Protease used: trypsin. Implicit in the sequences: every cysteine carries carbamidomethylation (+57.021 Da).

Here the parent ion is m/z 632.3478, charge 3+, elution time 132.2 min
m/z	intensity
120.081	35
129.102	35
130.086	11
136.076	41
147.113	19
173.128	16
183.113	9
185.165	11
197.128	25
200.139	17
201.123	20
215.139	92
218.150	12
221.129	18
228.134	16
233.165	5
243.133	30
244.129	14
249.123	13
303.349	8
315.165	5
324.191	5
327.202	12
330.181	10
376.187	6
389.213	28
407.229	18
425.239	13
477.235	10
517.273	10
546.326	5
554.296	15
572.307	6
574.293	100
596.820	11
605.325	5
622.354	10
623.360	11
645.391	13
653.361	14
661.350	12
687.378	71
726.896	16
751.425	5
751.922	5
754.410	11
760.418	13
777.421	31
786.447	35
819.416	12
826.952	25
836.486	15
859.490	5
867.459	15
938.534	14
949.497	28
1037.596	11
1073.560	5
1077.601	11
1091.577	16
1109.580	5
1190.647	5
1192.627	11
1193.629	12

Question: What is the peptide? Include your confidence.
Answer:
* EIVTFLDKYVIGQGNAK (almost certain)

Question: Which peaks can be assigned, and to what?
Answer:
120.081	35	F immonium
129.102	35	y1-H2O+
130.086	11	y1-NH3+
136.076	41	Y immonium
147.113	19	y1+
173.128	16	?
183.113	9	?
185.165	11	?
197.128	25	?
200.139	17	y2-H2O+
201.123	20	y2-NH3+
215.139	92	a2+
218.150	12	y2+
221.129	18	int(TF-CO)
228.134	16	?
233.165	5	?
243.133	30	b2+
244.129	14	int(DK)
249.123	13	int(TF)
303.349	8	?
315.165	5	y3-NH3+
324.191	5	b3-H2O+
327.202	12	?
330.181	10	?
376.187	6	int(FLD)
389.213	28	y4+
407.229	18	?
425.239	13	b4-H2O+
477.235	10	int(TFLD)
517.273	10	y5+
546.326	5	?
554.296	15	?
572.307	6	b5-H2O+
574.293	100	y6+
596.820	11	y11++
605.325	5	?
622.354	10	?
623.360	11	?
645.391	13	?
653.361	14	y12++
661.350	12	?
687.378	71	y7+
726.896	16	y13++
751.425	5	?
751.922	5	?
754.410	11	?
760.418	13	?
777.421	31	y14++
786.447	35	y8+
819.416	12	?
826.952	25	y15++
836.486	15	?
859.490	5	?
867.459	15	?
938.534	14	?
949.497	28	?
1037.596	11	?
1073.560	5	?
1077.601	11	y10+
1091.577	16	b9-H2O+
1109.580	5	b9+
1190.647	5	b10-H2O+
1192.627	11	y11+
1193.629	12	y11+ isotope

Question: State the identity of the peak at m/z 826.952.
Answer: m/z 826.952: y15++, the last 15 residues (VTFLDKYVIGQGNAK), charge 2+.

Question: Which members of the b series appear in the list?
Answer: b2 and b9.

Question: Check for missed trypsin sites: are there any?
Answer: 1: after K8.